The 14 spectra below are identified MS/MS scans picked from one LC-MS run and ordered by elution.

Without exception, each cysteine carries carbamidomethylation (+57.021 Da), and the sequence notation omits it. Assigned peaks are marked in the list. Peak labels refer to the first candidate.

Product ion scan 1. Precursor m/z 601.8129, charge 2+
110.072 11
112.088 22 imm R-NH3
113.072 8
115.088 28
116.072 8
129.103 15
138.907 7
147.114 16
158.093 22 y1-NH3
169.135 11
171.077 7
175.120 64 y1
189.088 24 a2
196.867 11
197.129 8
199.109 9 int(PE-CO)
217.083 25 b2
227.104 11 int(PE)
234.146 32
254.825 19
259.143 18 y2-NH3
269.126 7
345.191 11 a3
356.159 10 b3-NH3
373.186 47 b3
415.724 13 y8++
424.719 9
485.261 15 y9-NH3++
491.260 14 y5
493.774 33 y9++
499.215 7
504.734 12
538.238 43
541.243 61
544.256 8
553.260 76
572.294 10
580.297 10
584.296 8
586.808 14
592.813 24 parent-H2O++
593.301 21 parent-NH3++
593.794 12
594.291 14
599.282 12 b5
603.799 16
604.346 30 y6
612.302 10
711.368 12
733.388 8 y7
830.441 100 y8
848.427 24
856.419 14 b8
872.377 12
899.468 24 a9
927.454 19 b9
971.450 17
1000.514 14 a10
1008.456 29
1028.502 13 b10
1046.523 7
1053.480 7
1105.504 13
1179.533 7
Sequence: SERPELGSATR, high, 99%

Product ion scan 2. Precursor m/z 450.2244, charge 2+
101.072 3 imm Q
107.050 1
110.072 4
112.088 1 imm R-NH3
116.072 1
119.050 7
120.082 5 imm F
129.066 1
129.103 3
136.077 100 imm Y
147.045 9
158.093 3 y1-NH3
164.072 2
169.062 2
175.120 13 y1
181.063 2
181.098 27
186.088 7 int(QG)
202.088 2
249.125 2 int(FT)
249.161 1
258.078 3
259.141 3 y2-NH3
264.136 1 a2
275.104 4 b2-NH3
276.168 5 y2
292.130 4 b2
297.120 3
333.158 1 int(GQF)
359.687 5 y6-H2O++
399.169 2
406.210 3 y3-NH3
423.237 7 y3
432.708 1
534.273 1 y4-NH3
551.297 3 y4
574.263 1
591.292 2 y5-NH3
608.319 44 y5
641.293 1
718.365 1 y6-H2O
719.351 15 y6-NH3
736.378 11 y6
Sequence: YQGQFTR, high, 99%

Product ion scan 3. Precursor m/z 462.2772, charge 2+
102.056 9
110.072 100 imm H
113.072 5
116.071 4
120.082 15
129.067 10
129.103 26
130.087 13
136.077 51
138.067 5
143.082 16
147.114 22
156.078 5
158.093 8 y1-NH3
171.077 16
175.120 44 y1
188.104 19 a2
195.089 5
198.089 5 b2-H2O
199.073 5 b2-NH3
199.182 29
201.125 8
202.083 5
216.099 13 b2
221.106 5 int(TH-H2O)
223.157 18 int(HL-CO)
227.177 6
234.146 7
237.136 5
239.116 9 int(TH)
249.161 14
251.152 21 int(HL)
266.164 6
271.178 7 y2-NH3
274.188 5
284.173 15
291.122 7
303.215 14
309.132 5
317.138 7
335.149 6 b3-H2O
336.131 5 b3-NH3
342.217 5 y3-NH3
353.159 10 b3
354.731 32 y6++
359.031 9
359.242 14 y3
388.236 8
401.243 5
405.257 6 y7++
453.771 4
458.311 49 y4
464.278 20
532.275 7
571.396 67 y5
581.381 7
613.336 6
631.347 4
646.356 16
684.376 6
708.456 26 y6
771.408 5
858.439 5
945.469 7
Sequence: NTHLVAIR, high, 99%

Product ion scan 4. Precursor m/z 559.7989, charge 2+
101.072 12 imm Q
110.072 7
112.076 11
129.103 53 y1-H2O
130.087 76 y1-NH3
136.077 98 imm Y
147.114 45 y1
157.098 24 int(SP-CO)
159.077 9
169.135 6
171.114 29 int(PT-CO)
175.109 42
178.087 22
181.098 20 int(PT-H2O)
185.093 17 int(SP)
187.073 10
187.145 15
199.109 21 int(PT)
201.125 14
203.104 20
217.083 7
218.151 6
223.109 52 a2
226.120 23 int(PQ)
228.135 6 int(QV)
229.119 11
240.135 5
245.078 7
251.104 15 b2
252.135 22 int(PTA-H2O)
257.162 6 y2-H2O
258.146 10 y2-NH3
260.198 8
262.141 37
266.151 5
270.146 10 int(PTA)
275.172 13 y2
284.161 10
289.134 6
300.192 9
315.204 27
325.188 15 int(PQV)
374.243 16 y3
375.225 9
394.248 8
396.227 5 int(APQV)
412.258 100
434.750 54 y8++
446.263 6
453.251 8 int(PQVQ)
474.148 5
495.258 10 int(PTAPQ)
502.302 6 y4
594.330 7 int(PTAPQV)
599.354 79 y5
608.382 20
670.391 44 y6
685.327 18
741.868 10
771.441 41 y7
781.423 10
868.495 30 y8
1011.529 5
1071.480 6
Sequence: YSPTAPQVQK, high, 99%

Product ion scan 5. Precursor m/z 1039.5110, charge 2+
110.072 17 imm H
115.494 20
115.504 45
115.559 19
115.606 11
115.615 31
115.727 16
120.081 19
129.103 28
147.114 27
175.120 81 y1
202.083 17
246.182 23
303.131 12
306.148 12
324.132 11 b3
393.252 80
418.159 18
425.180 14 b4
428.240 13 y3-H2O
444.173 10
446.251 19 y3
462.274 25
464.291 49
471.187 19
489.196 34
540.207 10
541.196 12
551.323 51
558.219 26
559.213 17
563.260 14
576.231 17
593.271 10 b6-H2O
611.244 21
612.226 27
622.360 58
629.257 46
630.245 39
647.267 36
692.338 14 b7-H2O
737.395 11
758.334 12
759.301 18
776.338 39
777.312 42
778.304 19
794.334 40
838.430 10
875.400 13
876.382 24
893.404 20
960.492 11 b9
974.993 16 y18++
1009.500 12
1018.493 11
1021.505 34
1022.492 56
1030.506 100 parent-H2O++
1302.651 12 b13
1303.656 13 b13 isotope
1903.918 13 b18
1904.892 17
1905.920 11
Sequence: EGHTVSVLHGGLDNTDRDR, fairly high, 90%

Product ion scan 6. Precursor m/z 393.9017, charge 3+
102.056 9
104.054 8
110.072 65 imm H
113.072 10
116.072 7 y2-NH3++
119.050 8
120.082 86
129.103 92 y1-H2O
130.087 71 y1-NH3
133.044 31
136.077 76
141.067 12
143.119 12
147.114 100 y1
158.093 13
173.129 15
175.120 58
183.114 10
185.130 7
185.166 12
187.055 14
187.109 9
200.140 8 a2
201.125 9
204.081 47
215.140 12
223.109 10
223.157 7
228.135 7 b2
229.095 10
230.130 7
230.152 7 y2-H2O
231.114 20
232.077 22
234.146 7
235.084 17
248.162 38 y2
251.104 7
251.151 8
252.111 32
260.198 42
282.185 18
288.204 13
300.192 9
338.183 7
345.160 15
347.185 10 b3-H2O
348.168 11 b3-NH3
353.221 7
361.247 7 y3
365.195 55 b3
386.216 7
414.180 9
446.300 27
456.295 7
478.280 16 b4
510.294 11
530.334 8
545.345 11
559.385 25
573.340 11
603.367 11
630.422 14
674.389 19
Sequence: LNHILNNITK, high, 99%

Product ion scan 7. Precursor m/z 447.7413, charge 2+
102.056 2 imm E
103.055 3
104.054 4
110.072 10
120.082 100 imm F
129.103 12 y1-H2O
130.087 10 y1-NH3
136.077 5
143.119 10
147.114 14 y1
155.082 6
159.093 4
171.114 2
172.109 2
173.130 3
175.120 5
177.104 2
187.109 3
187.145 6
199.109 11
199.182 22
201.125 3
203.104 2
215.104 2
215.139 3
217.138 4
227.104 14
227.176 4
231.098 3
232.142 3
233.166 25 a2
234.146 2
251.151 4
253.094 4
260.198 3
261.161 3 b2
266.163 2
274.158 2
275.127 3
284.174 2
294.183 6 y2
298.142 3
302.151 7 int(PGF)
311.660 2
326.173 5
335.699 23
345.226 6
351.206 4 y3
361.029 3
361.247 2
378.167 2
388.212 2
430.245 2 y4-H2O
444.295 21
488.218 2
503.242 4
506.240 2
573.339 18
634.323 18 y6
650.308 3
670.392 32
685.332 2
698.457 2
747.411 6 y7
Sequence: FLGEPGFK, high, 98%
Likely co-fragmented peptide: IHHDFLDVTIK/3 at m/z 446.58, with b2 251.151, y2 260.198, y3 361.247, b3 388.212, b4 503.242, b5 650.308

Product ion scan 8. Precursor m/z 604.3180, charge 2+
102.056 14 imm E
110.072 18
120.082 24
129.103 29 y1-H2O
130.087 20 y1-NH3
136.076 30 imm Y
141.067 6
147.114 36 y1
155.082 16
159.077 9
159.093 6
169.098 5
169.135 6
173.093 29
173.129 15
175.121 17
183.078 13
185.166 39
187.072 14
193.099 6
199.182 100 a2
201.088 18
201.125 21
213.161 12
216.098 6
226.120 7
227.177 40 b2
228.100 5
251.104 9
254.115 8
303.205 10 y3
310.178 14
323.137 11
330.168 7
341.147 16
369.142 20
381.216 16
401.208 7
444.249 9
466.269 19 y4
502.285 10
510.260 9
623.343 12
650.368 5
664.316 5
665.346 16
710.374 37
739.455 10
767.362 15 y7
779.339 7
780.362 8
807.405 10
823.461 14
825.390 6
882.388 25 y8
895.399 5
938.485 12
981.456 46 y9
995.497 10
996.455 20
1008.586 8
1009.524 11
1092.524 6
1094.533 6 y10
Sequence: LIVDGEDYGVK, high, 99%

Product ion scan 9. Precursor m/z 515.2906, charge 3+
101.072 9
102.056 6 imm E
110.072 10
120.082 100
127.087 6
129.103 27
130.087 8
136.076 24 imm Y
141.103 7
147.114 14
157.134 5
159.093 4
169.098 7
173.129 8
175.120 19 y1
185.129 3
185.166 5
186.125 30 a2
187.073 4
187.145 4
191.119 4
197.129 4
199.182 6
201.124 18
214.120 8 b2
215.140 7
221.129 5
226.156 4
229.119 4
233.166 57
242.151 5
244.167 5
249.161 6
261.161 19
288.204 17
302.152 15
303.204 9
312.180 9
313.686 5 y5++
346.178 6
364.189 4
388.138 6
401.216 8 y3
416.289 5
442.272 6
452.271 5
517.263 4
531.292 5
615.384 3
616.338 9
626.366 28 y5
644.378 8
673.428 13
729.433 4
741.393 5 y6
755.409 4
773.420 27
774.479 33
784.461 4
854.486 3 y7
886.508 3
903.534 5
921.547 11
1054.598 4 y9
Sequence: NVIYSILDPKPER, high, 99%

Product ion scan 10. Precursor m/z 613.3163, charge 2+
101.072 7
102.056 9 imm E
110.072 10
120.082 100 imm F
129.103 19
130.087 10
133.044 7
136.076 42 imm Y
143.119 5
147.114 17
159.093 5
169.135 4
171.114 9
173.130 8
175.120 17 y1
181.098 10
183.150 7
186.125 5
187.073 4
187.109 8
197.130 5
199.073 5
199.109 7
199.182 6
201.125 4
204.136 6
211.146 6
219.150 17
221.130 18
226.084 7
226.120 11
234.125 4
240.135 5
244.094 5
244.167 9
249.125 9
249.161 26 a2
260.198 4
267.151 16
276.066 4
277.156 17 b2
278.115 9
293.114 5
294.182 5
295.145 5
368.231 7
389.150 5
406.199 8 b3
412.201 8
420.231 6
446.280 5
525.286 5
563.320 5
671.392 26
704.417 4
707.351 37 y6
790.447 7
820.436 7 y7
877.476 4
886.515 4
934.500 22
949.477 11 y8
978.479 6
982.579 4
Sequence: LYELPFSSNR, fairly high, 90%

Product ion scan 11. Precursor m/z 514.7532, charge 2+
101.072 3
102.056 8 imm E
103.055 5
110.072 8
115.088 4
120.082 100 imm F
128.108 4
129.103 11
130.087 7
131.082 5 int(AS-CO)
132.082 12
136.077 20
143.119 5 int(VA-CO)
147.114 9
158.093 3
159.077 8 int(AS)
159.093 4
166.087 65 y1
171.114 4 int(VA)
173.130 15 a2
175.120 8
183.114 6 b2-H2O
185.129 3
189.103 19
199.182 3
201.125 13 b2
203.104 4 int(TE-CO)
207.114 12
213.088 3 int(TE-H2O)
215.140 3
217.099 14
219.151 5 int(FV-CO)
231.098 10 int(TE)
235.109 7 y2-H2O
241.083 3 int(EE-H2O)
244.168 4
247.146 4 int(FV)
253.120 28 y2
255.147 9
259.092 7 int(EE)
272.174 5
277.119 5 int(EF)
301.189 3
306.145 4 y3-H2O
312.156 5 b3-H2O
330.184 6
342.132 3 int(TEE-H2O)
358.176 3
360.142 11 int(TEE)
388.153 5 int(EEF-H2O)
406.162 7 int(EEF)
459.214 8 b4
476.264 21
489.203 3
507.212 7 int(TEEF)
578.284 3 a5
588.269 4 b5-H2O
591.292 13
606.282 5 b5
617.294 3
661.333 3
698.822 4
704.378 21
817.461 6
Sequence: VTEEFVASF, high, 98%

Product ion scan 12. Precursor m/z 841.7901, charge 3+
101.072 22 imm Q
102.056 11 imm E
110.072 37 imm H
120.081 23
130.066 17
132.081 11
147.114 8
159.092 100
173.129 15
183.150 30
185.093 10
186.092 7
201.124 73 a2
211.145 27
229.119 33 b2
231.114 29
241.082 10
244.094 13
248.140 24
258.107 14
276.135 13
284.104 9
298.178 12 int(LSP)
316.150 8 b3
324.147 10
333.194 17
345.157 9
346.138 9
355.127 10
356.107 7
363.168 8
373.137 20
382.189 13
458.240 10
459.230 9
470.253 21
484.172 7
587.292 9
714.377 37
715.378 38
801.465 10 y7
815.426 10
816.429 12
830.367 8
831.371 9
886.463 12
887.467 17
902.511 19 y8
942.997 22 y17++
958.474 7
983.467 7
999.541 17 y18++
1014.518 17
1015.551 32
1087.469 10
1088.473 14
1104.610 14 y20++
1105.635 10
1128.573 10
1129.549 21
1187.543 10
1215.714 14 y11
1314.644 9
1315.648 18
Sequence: DLSPLITNESTHSILTNAQLLSR, fairly high, 90%

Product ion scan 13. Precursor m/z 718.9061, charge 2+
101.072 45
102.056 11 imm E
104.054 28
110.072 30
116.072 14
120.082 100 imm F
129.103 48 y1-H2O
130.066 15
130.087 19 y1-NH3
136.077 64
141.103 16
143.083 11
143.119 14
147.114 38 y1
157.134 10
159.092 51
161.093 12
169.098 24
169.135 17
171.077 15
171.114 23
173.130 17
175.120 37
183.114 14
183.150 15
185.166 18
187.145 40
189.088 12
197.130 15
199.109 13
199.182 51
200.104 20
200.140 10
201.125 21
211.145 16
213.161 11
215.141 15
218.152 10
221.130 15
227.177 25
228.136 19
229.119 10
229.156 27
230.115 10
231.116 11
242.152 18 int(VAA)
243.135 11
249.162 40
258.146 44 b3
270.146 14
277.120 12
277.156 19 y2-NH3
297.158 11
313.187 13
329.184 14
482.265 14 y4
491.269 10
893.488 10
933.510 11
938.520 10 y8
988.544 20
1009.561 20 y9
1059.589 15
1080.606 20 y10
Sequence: SGIVAAETIISTFK, fairly high, 90%

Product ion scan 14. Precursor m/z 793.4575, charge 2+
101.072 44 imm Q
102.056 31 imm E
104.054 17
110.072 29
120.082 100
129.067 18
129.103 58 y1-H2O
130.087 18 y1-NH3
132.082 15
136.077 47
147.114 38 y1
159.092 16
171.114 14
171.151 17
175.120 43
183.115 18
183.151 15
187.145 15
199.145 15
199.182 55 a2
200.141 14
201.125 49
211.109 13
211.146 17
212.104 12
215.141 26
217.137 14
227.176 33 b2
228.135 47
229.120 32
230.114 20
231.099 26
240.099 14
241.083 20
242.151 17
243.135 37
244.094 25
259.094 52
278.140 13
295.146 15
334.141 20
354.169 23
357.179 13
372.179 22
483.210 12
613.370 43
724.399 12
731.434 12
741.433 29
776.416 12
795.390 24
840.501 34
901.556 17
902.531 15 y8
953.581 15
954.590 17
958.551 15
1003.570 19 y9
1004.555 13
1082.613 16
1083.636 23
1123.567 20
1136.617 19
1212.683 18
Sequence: LIQDITDATELLIK, fairly high, 90%
Likely co-fragmented peptide: EELEELVQPLLDR/2 at m/z 791.92, with y1 175.120, b2 259.094, b3 372.179, y5 613.370, y8 953.581, y9 1082.613

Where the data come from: The biological source of the sample is Candida albicans. The sample: material: isolated mitochondria; extract: FASP trypsin digest. Digestion of the proteins employed trypsin. Mass spectrometer LTQ Orbitrap Elite, fragmentation HCD.